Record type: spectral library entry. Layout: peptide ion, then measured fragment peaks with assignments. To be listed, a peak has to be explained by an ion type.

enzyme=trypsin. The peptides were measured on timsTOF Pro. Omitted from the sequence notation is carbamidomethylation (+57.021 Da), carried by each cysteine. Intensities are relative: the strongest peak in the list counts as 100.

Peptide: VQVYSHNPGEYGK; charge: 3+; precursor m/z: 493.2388
<pre>
284.12:9.4 [int(PGE)]
327.20:5.3 [b3]
339.14:17.6 [int(SHN)]
367.19:5.9 [y3]
478.24:8.4 [y4-H2O]
496.23:5.1 [y4]
553.26:19.4 [y5]
625.79:5.7 [y11²⁺]
632.30:16.8 [y6-H2O]
650.31:100.0 [y6]
746.35:16.8 [y7-H2O]
764.35:18.5 [y7]
901.42:9.2 [y8]
970.45:5.1 [y9-H2O]
988.45:13.4 [y9]
1151.52:12.0 [y10]
</pre>
ID confidence: 0.99

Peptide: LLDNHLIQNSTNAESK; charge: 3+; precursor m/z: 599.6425
<pre>
216.14:9.8 [y2-H2O]
227.18:7.9 [b2]
367.14:36.4 [int(DNH)]
416.21:10.1 [y4-H2O]
417.19:9.1 [y8-NH3²⁺]
480.23:47.2 [int(LDNH)]
481.21:7.4 [y9-NH3²⁺]
531.24:8.3 [y5-NH3]
548.26:10.4 [y5]
565.31:36.9 [a5]
575.28:18.5 [b5-H2O]
593.30:100.0 [b5]
649.32:12.5 [y6]
678.39:29.7 [a6]
682.36:8.2 [b12²⁺]
706.39:53.5 [b6]
736.34:59.2 [y7]
833.36:8.0 [y8-NH3]
842.42:10.4 [y15²⁺]
850.38:14.3 [y8]
</pre>
ID confidence: 0.99

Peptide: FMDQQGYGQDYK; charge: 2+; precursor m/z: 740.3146
<pre>
251.12:7.2 [a2]
394.14:6.3 [b3]
425.20:5.6 [y3]
522.21:18.1 [b4]
610.29:52.2 [y5]
731.81:15.3 [parent-NH3²⁺]
773.35:29.1 [y6]
830.37:100.0 [y7]
941.39:23.6 [y8-NH3]
958.43:20.0 [y8]
1068.47:23.5 [y9-H2O]
1086.48:29.6 [y9]
1184.49:5.1 [y10-NH3]
1201.53:15.9 [y10]
</pre>
ID confidence: 0.99